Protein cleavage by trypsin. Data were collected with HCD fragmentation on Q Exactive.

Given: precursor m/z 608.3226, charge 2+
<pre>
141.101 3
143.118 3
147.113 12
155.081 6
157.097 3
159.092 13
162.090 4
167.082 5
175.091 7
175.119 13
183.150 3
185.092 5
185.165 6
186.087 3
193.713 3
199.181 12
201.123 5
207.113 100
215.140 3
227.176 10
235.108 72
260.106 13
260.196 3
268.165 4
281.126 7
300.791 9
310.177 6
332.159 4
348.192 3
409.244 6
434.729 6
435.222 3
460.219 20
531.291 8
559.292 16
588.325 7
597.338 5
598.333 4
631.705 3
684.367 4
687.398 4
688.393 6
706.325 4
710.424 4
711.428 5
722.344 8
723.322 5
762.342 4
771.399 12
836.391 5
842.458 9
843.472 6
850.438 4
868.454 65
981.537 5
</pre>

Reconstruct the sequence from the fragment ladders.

From precursor m/z 608.3226 and charge 2+, the neutral mass comes to 1214.631 Da.

Reading from the C-terminal end, the y series starts at water plus a proton (19.018):
y1 147.113: +128.095 = K
y2 310.177: +163.064 = Y
y3 409.244: +99.067 = V
y5 684.367: +275.123 = perhaps F + Q, or K + M(+15.99) (order unknown)
y6 771.399: +87.032 = S
y7 868.454: +97.055 = P
y8 981.537: +113.083 = L/I
Mass difference, last y ion to MH+: 234.10 = perhaps A + Y, or F + S, or H + P (order unknown)

b ladder, read from the N-terminal end, beginning with a proton (1.007):
b2 235.108: +234.101 = perhaps A + Y, or F + S, or H + P (order unknown)
b3 348.192: +113.084 = L/I

Putting the steps together: {234.101}LPS{275.123}VYK. This is not a full sequence. I and L are not distinguished.

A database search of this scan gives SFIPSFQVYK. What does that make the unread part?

- SF: calculated 234.100, observed 234.101
- FQ: calculated 275.127, observed 275.123
The peptide's calculated mass is 1214.634 Da.

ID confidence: 0.99
What each peak is:
y1	147.113
int. PS-CO	157.097
int. PS-H2O	167.082
int. PS	185.092
a2	207.113
b2	235.108
y2	310.177
int. PSF	332.159
b3	348.192
y3	409.244
y7^2	434.729
int. PSFQ	460.219
y5	684.367
y6	771.399
y7-H2O	850.438
y7	868.454
y8	981.537